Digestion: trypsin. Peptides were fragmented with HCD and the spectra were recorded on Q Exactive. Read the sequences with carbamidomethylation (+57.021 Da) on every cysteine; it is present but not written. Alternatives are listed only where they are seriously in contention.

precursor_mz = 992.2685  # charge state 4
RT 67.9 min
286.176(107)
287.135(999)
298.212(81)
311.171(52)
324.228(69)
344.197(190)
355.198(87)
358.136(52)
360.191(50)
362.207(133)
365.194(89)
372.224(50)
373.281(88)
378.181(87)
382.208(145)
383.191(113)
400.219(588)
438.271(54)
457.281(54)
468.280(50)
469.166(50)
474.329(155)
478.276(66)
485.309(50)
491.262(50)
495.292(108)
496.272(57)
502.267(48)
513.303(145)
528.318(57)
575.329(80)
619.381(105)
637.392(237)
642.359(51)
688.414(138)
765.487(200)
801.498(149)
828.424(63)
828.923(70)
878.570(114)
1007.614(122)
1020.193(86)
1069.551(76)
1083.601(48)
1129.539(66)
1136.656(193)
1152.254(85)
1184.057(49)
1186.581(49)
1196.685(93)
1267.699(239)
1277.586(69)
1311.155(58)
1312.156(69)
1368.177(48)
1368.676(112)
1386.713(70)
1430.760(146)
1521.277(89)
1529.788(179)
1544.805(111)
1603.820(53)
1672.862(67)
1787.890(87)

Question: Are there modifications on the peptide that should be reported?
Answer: None.

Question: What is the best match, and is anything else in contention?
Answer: {"NTALLFTFPLINHLINNNQDQNYMEEIKYTLLK": "firm, 99%"}

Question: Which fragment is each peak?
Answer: [(286.176, "TAL internal"), (287.135, "b3+"), (298.212, "ALL internal"), (324.228, "PLI internal"), (344.197, "LFT-H2O internal"), (358.136, "NQD internal"), (362.207, "LFT internal"), (365.194, "INH internal"), (372.224, "a4+"), (373.281, "y3+"), (382.208, "b4-H2O+"), (383.191, "b4-NH3+"), (400.219, "b4+"), (438.271, "PLIN internal"), (474.329, "y4+"), (478.276, "LINH internal"), (485.309, "a5+"), (495.292, "b5-H2O+"), (496.272, "b5-NH3+"), (513.303, "b5+"), (575.329, "PLINH internal"), (619.381, "y5-H2O+"), (637.392, "y5+"), (642.359, "b6-H2O+"), (688.414, "PLINHL internal"), (765.487, "y6+"), (828.424, "y13-NH3++"), (828.923, "y13-NH3++ M+1"), (878.570, "y7+"), (1007.614, "y8+"), (1020.193, "y25+++"), (1129.539, "y18++"), (1136.656, "y9+"), (1267.699, "y10+"), (1311.155, "y21++"), (1368.177, "y22++"), (1368.676, "y22++ M+1"), (1430.760, "y11+"), (1521.277, "y25-NH3++"), (1529.788, "y25++"), (1544.805, "y12+"), (1672.862, "y13+"), (1787.890, "y14+")]

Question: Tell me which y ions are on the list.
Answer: y3, y4, y5, y6, y7, y8, y9, y10, y11, y12, y13, y14, y18, y21, y22 and y25.

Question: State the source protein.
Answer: Exported protein, putative phage protein (VSAL_I1922, B6EGM7), residues 327 to 359.

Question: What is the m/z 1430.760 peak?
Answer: Peak m/z 1430.760 -> y11+: the last 11 residues (YMEEIKYTLLK), charge 1+.